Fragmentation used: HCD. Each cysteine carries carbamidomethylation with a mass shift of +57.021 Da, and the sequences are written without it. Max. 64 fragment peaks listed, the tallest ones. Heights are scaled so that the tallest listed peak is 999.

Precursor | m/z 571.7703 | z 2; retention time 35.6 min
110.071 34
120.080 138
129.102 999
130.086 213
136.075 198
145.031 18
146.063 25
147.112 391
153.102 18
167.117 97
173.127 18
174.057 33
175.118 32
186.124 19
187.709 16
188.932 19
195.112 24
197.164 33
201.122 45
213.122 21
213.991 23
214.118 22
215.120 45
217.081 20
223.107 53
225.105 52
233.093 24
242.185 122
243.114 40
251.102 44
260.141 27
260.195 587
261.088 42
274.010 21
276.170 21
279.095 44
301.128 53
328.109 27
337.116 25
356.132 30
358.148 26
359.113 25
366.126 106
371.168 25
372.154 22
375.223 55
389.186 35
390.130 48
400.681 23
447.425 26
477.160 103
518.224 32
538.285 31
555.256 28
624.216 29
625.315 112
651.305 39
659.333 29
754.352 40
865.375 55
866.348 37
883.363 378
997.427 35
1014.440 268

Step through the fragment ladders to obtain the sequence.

For precursor m/z 571.7703 and charge 2+: neutral mass 1141.526 Da.

Reading the y ions from the C-terminus, with water plus a proton (19.018) as the start:
y1 147.112: +128.094 = K
y2 260.195: +113.083 = L/I
y3 375.223: +115.028 = D
y4 538.285: +163.062 = Y
y5 625.315: +87.030 = S
y6 754.352: +129.037 = E
y8 1014.440: +260.088 = a gap consistent with E + M
From the last y ion to the whole peptide (MH+): 128.09 = K

Beginning at a proton (1.007), read the b ions from the N-terminus:
b2 260.141: +259.134 = a gap consistent with K + M
b3 389.186: +129.045 = E
b4 518.224: +129.038 = E

b 260.141 plus y 1014.440 differs from the neutral mass plus two protons by 131.04 = M

Peptide matched to the spectrum: KMEESYDLK, computed mass 1141.533 Da. Note that the steps do not separate L from I.

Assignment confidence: 0.99
Peak annotations:
- 129.10: y1-18
- 130.09: y1-17
- 136.08: Imm-Y
- 147.11: y1
- 217.08: internal-ES
- 233.09: internal-ME-28
- 242.19: y2-18
- 243.11: b2-17
- 251.10: b4-17^2
- 260.14: b2
- 260.20: y2
- 261.09: internal-ME
- 279.10: internal-YD
- 366.13: internal-SYD
- 371.17: b3-18
- 372.15: b3-17
- 375.22: y3
- 389.19: b3
- 390.13: internal-MEE
- 477.16: internal-MEES
- 518.22: b4
- 538.29: y4
- 625.32: y5
- 754.35: y6
- 1014.44: y8